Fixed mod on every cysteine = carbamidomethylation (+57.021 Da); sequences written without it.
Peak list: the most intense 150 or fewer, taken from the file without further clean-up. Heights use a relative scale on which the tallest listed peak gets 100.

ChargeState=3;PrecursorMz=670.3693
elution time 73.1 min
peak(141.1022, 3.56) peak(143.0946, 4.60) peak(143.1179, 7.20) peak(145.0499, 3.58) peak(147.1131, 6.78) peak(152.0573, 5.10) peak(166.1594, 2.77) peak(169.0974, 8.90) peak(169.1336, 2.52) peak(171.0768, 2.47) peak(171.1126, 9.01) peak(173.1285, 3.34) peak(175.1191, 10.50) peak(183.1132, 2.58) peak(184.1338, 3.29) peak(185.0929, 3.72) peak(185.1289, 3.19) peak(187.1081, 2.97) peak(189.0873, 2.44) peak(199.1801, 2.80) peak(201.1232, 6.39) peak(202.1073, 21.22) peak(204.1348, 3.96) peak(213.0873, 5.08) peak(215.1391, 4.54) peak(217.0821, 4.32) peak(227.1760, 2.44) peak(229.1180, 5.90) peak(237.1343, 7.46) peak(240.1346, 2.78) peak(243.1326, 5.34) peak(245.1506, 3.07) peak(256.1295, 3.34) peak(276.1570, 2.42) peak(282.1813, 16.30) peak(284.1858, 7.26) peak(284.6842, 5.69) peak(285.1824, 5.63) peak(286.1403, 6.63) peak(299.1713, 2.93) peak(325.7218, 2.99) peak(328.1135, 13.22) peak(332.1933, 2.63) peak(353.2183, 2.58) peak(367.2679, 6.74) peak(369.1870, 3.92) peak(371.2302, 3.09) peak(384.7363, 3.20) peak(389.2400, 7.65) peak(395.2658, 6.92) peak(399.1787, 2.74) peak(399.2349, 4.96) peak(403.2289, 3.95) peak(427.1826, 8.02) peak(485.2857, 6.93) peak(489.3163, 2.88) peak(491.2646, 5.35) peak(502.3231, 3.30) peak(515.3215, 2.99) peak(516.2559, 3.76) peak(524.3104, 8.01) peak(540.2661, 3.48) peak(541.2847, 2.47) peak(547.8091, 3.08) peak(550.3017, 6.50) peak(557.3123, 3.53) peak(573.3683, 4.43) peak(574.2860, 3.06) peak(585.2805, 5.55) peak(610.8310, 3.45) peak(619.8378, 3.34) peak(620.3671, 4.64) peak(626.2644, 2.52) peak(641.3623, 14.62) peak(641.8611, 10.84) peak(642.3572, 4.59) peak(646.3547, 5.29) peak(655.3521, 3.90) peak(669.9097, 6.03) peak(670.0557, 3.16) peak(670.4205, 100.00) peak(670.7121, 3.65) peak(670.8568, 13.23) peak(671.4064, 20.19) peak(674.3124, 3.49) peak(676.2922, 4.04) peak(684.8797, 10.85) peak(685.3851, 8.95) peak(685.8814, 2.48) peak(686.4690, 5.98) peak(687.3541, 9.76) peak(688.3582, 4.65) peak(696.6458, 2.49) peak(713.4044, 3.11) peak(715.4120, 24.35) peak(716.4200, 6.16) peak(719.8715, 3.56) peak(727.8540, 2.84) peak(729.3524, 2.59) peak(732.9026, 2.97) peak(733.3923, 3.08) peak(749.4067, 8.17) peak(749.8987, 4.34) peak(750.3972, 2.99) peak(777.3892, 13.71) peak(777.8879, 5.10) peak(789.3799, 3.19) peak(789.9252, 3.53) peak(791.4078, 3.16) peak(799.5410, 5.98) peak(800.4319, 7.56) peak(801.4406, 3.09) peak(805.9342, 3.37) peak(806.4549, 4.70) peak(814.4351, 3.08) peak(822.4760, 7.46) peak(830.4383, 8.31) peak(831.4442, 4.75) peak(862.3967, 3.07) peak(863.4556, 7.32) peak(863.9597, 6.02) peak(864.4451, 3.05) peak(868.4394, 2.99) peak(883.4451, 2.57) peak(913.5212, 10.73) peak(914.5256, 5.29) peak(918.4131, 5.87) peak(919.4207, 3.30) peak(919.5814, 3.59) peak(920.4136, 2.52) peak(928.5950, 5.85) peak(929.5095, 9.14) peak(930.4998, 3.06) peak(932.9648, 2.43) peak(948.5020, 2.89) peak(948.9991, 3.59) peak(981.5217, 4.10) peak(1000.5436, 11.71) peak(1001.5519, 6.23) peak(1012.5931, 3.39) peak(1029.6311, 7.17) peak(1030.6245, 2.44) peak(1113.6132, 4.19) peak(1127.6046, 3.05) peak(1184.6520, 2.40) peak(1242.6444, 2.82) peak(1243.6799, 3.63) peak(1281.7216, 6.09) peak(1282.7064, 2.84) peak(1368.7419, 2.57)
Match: LGLDLESPALAVDPEKVSR, probability 99%
Theoretical neutral mass: 2008.0841 Da; Error: +1.0 ppm; Explained intensity: 24%; Taxon: Ectocarpus siliculosus; Observed mass: 2008.086 Da; Order not shown by the fragments: P14-E15, K16-S18
Explained peaks: 143.1179 a2, 171.1126 b2, 175.1191 y1, 256.1295 int. SPA, 282.1813 int. PAL, 286.1403 int. GLD, 353.2183 int. PALA, 489.3163 y4, 557.3123 y10++, 641.3623 b6, 684.8797 y13++, 685.3851 y13++ isotope, 685.8814 y13++ 2nd isotope, 715.4120 y6, 716.4200 y6 isotope, 749.4067 y14++, 805.9342 y15++, 830.4383 y7, 831.4442 y7 isotope, 863.4556 y16++, 863.9597 y16++ isotope, 929.5095 y8, 948.5020 y18++, 948.9991 y18++ isotope, 1000.5436 y9, 1001.5519 y9 isotope, 1113.6132 y10, 1184.6520 y11, 1281.7216 y12, 1368.7419 y13
Apparently also in the isolation window: VHQRVPTYLGSAEDVTELINALKK, charge 4, m/z 671.12; its peaks: 147.1131 y1, 237.1343 b2, 620.3671 b5, 799.5410 y7, 981.5217 b8, 1029.6311 y9

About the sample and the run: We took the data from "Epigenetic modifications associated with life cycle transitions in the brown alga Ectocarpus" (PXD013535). This one is from Ectocarpus siliculosus. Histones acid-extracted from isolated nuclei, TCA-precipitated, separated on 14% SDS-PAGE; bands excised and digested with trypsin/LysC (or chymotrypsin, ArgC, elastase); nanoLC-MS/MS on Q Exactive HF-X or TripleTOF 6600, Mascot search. Digestion was done with trypsin. Instrument: Q Exactive HF-X (fragmentation by HCD).